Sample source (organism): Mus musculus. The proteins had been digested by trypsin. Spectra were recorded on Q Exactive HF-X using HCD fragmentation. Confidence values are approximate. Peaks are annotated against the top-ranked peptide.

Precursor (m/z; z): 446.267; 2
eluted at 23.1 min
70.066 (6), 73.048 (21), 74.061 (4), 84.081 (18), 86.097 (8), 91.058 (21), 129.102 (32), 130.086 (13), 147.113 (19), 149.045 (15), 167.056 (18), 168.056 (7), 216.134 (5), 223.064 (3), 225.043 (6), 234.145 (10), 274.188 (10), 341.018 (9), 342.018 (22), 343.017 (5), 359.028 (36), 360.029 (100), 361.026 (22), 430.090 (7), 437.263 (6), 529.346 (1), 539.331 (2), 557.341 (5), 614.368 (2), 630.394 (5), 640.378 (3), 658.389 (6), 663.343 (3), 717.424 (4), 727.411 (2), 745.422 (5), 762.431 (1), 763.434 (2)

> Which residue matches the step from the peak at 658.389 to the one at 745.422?
The step is 87.033; serine (S) has residue mass 87.032 and matches it.

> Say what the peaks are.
{"immonium T": 74.061, "immonium K-NH3": 84.081, "y1-H2O": 129.102, "y1-NH3": 130.086, "y1": 147.113, "b2": 216.134, "y2": 234.145, "precursor-H2O++": 437.263, "a7": 630.394, "b7-H2O": 640.378, "b7": 658.389, "a8": 717.424, "b8-H2O": 727.411, "b8": 745.422, "y8": 763.434}

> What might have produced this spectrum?
KSKTAAASK, 85%; or RLSLSTSK, 5%
Different peptides fit this precursor.

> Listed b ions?
b2, b7 and b8.

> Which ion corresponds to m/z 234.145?
Assignment for m/z 234.145: y2, i.e. the last 2 residues (SK), charge 1+.

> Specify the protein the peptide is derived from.
Chromodomain-helicase-DNA-binding protein 8 (Chd8, Q09XV5), residues 520 to 528.